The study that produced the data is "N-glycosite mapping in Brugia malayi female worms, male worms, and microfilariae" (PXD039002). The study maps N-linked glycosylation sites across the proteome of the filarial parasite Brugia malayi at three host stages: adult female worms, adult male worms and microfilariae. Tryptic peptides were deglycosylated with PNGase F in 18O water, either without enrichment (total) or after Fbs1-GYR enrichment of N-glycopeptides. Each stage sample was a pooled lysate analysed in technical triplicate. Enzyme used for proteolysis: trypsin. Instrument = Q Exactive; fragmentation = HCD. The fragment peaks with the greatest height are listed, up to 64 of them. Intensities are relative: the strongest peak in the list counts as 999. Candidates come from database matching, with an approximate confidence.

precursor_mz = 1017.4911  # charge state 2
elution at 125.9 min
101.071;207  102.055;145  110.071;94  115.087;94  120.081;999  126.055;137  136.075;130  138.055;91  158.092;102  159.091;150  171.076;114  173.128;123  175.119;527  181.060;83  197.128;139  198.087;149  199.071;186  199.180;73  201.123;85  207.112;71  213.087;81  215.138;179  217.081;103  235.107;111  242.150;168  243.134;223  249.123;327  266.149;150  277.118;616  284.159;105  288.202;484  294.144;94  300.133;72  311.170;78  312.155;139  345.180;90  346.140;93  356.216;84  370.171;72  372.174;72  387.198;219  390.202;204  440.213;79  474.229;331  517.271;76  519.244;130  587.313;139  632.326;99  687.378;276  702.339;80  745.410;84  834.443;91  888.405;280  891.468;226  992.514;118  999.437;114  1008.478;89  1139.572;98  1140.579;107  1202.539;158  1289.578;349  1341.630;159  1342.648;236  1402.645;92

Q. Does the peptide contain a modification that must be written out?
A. No, none.

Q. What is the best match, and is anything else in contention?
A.
* FEIELLSWQGEDISPDR - high

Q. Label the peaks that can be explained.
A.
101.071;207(imm(Q))  102.055;145(imm(E))  110.071;94(?)  115.087;94(?)  120.081;999(imm(F))  126.055;137(?)  136.075;130(?)  138.055;91(?)  158.092;102(y1-NH3)  159.091;150(imm(W))  171.076;114(?)  173.128;123(LS-CO internal)  175.119;527(y1)  181.060;83(?)  197.128;139(?)  198.087;149(?)  199.071;186(?)  199.180;73(?)  201.123;85(LS internal)  207.112;71(?)  213.087;81(PD internal)  215.138;179(EI-CO internal)  217.081;103(?)  235.107;111(?)  242.150;168(?)  243.134;223(EI internal)  249.123;327(a2)  266.149;150(?)  277.118;616(b2)  284.159;105(?)  288.202;484(?)  294.144;94(?)  300.133;72(?)  311.170;78(?)  312.155;139(?)  345.180;90(?)  346.140;93(?)  356.216;84(IEL internal)  370.171;72(y3-NH3)  372.174;72(EIE internal)  387.198;219(y3)  390.202;204(b3)  440.213;79(?)  474.229;331(y4)  517.271;76(?)  519.244;130(b4)  587.313;139(y5)  632.326;99(b5)  687.378;276(?)  702.339;80(y6)  745.410;84(b6)  834.443;91(?)  888.405;280(y8)  891.468;226(?)  992.514;118(?)  999.437;114(y9-NH3)  1008.478;89(p-H2O++)  1139.572;98(?)  1140.579;107(?)  1202.539;158(y10)  1289.578;349(y11)  1341.630;159(?)  1342.648;236(?)  1402.645;92(y12)

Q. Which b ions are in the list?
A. b2, b3, b4, b5 and b6.